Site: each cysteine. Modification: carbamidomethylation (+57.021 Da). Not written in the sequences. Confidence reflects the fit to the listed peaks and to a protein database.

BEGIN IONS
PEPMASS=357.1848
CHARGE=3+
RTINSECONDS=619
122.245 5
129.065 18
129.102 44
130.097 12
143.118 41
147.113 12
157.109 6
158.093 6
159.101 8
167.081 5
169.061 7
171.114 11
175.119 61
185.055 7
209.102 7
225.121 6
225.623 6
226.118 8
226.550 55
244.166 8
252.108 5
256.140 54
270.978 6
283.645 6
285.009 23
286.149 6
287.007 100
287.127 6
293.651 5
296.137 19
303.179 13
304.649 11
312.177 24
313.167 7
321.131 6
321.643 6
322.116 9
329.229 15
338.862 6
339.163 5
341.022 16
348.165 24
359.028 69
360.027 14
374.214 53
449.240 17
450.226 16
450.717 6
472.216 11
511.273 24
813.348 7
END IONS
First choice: GLAGGQHHHR
Confidence: 0.99
Elemental formula: C44H68N20O12
Error: +0.0 ppm
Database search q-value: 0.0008
Ion assignments:
| m/z | ion |
|---|---|
| 143.118 | a2 |
| 157.109 | y1-18 |
| 158.093 | y1-17 |
| 171.114 | b2 |
| 175.119 | y1 |
| 225.121 | y3^2+ |
| 293.651 | y4^2+ |
| 312.177 | y2 |
| 449.240 | y3 |
| 450.226 | y8^2+ |

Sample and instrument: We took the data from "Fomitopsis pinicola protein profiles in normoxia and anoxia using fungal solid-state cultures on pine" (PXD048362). The sample derives from Fomitopsis pinicola. Proteins run briefly into SDS-PAGE, excised as a single band, trypsin digested; peptides analysed by LC-MS/MS on an Orbitrap (Q-Exactive HF / Exploris 480). Proteins were subjected to digestion with trypsin. For these measurements the instrument was Orbitrap Exploris 480.